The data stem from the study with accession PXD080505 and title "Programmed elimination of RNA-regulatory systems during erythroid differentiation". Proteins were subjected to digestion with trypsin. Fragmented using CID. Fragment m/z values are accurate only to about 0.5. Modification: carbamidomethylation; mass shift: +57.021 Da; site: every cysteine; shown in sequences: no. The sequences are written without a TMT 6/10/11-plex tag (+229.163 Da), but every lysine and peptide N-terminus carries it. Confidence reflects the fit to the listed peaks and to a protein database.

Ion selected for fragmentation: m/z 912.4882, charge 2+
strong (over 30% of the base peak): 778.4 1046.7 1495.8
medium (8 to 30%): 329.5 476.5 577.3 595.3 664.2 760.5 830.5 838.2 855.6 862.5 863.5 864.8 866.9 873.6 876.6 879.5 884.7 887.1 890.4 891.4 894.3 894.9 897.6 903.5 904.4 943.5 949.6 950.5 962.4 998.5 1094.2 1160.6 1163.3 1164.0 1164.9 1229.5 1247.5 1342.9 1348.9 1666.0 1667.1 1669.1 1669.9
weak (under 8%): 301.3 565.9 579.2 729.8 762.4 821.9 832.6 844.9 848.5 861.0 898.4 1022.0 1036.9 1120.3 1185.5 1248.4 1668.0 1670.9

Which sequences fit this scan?
VFTSNPSPAVLCFR
Conf.: 0.99
Other candidates: none found

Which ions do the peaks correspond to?
| m/z | ion |
|---|---|
| 595.3 | y4 |
| 862.5 | y7 |
| 949.6 | y8 |
| 1046.7 | y9 |
| 1160.6 | y10 |
| 1247.5 | y11 |
| 1348.9 | y12 |
| 1495.8 | y13 |
| 476.5 | b2 |
| 577.3 | b3 |
| 664.2 | b4 |
| 778.4 | b5 |
| 962.4 | b7 |
| 1342.9 | b11 |
| 760.5 | b5-H2O |
| 301.3 | a1 |
| 1229.5 | b10 or y11-H2O |
| 903.5 | precursor-H2O++ |
| 863.5 | y7 iso1 |
| 1248.4 | y11 iso1 |